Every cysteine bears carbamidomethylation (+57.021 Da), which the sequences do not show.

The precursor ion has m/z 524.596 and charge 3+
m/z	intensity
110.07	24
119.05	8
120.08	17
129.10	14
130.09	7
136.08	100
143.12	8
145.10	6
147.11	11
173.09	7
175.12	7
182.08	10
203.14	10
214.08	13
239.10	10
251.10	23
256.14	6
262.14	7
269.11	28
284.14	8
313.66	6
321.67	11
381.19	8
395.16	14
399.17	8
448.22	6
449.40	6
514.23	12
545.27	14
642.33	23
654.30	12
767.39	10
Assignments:
y1: 147.11
y2: 262.14
y3: 448.22
y4: 545.27
y5: 642.33
y5^2: 321.67
b2: 173.09
b4: 381.19
b6: 654.30
b7: 767.39
y1-18: 129.10
y1-17: 130.09
a2: 145.10
internal PW-28: 256.14
internal PW: 284.14
internal PWD: 399.17
immonium H: 110.07
immonium Y: 136.08
Suggested sequence: TAAHCLLYPPWDK (99%)
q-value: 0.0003 | Observed mass: 1570.766 Da | Order not shown by the fragments: T1-A2, A3-H4, C5-L6

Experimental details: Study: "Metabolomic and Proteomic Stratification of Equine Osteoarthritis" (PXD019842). The specimen is from Equus caballus. The sample: material: synovial fluid; extract: ProteoMiner depleted. Proteolysis was carried out with trypsin. Instrument used: Q Exactive.